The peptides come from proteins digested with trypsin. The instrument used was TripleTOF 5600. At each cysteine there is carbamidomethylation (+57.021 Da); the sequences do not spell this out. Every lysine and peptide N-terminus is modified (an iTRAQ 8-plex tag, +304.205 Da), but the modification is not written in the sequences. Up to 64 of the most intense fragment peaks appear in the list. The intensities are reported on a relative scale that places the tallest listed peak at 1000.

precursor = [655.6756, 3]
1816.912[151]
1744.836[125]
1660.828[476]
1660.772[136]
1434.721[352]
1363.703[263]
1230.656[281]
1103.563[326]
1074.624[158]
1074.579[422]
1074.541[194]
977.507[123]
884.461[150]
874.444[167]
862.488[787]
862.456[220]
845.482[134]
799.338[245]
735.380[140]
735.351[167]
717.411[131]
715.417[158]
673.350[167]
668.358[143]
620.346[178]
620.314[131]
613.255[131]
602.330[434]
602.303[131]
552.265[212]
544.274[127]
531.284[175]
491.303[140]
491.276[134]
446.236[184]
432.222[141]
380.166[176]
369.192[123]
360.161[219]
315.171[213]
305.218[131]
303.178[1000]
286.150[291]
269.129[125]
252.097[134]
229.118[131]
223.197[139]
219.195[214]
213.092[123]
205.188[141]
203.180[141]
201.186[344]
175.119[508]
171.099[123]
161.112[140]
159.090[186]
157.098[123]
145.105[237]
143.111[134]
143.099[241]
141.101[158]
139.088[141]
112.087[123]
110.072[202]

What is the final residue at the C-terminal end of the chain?
Arginine [R].

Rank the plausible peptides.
{"WEDRPDFLAVEQR": "very high, 99%"}

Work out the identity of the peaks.
112.087 [imm. R-NH3], 159.090 [imm. W], 175.119 [y1], 229.118 [int(VE)], 286.150 [y2-NH3], 303.178 [y2], 432.222 [y3], 446.236 [b4++], 531.284 [y4], 544.274 [int(PDFLA)], 552.265 [b6++], 602.330 [y5], 620.346 [b2], 673.350 [y11++], 715.417 [y6], 735.351 [b3], 862.488 [y7], 874.444 [b4-NH3], 977.507 [y8], 1074.541 [y9], 1103.563 [b6], 1230.656 [y10], 1363.703 [b8], 1434.721 [b9]